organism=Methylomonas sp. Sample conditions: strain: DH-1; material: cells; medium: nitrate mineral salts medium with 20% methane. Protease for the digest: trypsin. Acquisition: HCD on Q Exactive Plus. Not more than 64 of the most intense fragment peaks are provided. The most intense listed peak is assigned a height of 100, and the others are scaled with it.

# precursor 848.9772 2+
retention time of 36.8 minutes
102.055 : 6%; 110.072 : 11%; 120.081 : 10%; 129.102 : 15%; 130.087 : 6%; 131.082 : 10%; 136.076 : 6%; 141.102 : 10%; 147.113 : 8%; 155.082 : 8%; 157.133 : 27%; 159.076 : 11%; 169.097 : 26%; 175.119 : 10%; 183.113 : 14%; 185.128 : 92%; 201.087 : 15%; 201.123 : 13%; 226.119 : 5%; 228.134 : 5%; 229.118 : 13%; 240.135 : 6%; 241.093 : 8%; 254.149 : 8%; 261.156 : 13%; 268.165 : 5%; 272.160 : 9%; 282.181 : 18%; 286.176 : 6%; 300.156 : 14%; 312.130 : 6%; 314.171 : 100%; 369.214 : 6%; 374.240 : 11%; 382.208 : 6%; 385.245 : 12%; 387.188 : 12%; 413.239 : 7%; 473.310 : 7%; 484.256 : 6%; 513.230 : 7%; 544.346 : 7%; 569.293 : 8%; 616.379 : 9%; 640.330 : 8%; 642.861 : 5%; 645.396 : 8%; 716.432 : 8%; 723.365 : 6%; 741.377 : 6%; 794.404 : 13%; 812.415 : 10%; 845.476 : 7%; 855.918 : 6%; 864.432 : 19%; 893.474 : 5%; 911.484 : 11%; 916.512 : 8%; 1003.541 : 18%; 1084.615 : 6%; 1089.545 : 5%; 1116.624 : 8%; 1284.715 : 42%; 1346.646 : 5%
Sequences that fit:
  IAEVPALSAEATAVLNK (secure)
Error: -0.5 ppm; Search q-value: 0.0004
Ion assignments: 147.11 is y1; 261.16 is y2; 374.24 is y3; 473.31 is y4; 544.35 is y5; 645.40 is y6; 716.43 is y7; 845.48 is y8; 916.51 is y9; 1003.54 is y10; 1116.62 is y11; 1284.72 is y13; 642.86 is y13²⁺; 185.13 is b2; 314.17 is b3; 413.24 is b4; 129.10 is y1-H2O; 130.09 is y1-NH3; 157.13 is a2; 286.18 is a3; 385.25 is a4; 131.08 is SA-CO internal; 141.10 is PA-CO internal; 159.08 is SA internal; 169.10 is PA internal; 183.11 is LS-H2O internal; 201.09 is AE internal; 201.12 is LS internal; 228.13 is LN internal; 229.12 is EV internal; 254.15 is ALS-H2O internal; 268.17 is VPA internal; 272.16 is ALS internal; 282.18 is PAL internal; 300.16 is AEV internal; 369.21 is PALS internal; 569.29 is PALSAE internal; 102.06 is immonium E